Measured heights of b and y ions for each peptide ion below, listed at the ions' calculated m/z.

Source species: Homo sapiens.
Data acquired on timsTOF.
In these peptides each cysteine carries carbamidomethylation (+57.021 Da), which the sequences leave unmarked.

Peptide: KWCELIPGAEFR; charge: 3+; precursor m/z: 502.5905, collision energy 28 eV
[338.6743, 41] y6^2,
[451.2299, 16] y3,
[475.2122, 18] b3,
[522.2671, 33] y4,
[579.2885, 38] y5,
[604.2548, 41] b4,
[676.3413, 100] y6,
[689.3347, 20] y11^2,
[717.3389, 19] b5,
[830.4229, 24] b6

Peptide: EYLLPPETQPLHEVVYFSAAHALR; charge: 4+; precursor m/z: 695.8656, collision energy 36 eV
[293.1132, 81] b2,
[406.1973, 19] b3,
[436.7405, 90] y8^2,
[518.2722, 61] y9^2,
[519.2813, 35] b4,
[567.3362, 55] y5,
[638.3733, 16] y6,
[681.8619, 23] y12^2,
[725.4053, 90] y7,
[855.4597, 39] y15^2,
[872.4737, 100] y8,
[873.4590, 48] b15^2,
[1035.5370, 27] y9,
[1071.5356, 20] b9,
[1083.0605, 53] y19^2,
[1134.6055, 55] y10,
[1233.6738, 22] y11

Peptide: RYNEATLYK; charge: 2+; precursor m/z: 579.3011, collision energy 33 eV
[310.1761, 8] y2,
[423.2602, 100] y3,
[563.2573, 57] b4,
[595.3450, 43] y5,
[634.2944, 54] b5,
[735.3420, 57] b6,
[838.4305, 71] y7,
[848.4261, 46] b7,
[1001.4938, 94] y8,
[1011.4894, 52] b8

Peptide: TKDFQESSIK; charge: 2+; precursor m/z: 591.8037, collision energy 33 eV
[345.1768, 27] b3,
[347.2289, 32] y3,
[434.2609, 29] y4,
[563.3035, 100] y5,
[691.3621, 23] y6,
[749.3464, 10] b6,
[836.3785, 21] b7,
[838.4305, 39] y7,
[923.4105, 45] b8,
[953.4575, 29] y8

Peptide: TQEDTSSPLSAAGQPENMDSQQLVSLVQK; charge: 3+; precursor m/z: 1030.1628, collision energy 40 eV
[487.3239, 100] y4,
[574.3559, 63] y5,
[575.2308, 50] b5,
[662.2628, 47] b6,
[745.3876, 29] y13^2,
[749.2948, 83] b7,
[786.5084, 44] y7,
[858.4352, 77] y15^2,
[914.5670, 56] y8,
[986.4938, 57] y18^2,
[1042.6255, 90] y9,
[1117.5007, 97] b11,
[1122.0704, 18] y21^2,
[1129.6576, 8] y10,
[1188.5378, 29] b12,
[1430.1875, 52] y27^2

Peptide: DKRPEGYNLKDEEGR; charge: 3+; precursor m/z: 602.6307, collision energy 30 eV
[232.1404, 55] y2,
[367.1774, 96] y6^2,
[400.2303, 46] b3,
[423.7089, 47] b7^2,
[423.7194, 22] y7^2,
[480.7303, 63] b8^2,
[480.7409, 64] y8^2,
[537.2723, 68] b9^2,
[601.3198, 72] b10^2,
[605.2526, 96] y5,
[626.3256, 46] b5,
[658.8333, 100] b11^2,
[683.3471, 48] b6,
[723.3546, 85] b12^2,
[733.3475, 91] y6,
[787.8759, 54] b13^2,
[846.4105, 47] b7,
[846.4316, 26] y7,
[960.4534, 83] b8,
[960.4745, 67] y8,
[1073.5375, 33] b9

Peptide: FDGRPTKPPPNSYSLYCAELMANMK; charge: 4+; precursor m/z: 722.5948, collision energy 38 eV
[463.2333, 100] y4,
[476.2252, 48] b4,
[534.2377, 62] y9^2,
[594.2738, 30] y5,
[647.8306, 34] b12^2,
[674.3256, 23] b6,
[707.3578, 34] y6,
[729.3622, 88] b13^2,
[772.8782, 67] b14^2,
[802.4206, 20] b7,
[829.4203, 95] b15^2,
[836.4005, 39] y7,
[899.4734, 15] b8,
[907.4376, 68] y8,
[910.9520, 76] b16^2,
[990.9673, 73] b17^2,
[1067.4683, 20] y9,
[1091.0071, 53] b19^2,
[1147.5492, 41] b20^2,
[1230.5316, 29] y10